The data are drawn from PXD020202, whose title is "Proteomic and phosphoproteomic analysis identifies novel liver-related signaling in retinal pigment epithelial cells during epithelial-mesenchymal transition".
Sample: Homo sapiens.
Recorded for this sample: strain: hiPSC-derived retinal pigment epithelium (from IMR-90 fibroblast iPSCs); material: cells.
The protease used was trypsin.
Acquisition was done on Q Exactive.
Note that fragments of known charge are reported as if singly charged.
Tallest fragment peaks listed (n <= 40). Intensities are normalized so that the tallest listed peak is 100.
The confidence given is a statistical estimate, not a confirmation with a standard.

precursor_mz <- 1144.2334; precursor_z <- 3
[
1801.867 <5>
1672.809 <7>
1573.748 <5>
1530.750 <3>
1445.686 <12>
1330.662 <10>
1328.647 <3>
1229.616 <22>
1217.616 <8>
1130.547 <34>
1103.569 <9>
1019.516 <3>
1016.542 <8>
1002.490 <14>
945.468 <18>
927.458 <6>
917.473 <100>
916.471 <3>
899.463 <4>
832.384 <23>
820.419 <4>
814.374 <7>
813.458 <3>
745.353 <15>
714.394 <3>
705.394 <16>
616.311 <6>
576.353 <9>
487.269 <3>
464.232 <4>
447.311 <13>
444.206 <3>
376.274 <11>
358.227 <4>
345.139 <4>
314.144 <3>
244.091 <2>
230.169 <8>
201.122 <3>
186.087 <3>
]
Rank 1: (tmt)-QEEESLGQVTDQVEVNAQNSVPDEEAK(tmt)
Estimated probability: 99%
PTMs: a TMT 6/10/11-plex tag on the N-terminus and a TMT 6/10/11-plex tag on K27 | Molecular formula: C137[13C]8H234N36[15N]2O57 | Calculated mass: 3429.6789 Da | Share of listed intensity explained: 96% | Backbone bonds with an ion: 24 of 26 | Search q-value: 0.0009 | Protein match: Caldesmon (CALD1, Q05682) | Protein positions: 54-80 | Neutral mass: 3429.678 Da | Order not fixed by the main ion series: N16-Q18
Peak identities:
[
1801.867 <5> <b14>
1672.809 <7> <b13>
1573.748 <5> <b12>
1530.750 <3> <y12>
1445.686 <12> <b11>
1330.662 <10> <b10>
1328.647 <3> <y10-NH3>
1229.616 <22> <b9>
1217.616 <8> <y9>
1130.547 <34> <b8>
1103.569 <9> <y8>
1019.516 <3> <?>
1016.542 <8> <y7>
1002.490 <14> <b7>
945.468 <18> <b6>
927.458 <6> <b6-H2O>
917.473 <100> <y6>
916.471 <3> <?>
899.463 <4> <y6-H2O>
832.384 <23> <b5>
820.419 <4> <y5>
814.374 <7> <b5-H2O>
813.458 <3> <?>
745.353 <15> <b4>
714.394 <3> <?>
705.394 <16> <y4>
616.311 <6> <b3>
576.353 <9> <y3>
487.269 <3> <b2>
464.232 <4> <?>
447.311 <13> <y2>
444.206 <3> <int(QVTD)>
376.274 <11> <y1>
358.227 <4> <b1>
345.139 <4> <int(TDQ)>
314.144 <3> <int(NAQ)>
244.091 <2> <int(DQ)>
230.169 <8> <whole tag>
201.122 <3> <int(SL)>
186.087 <3> <int(GQ)>
]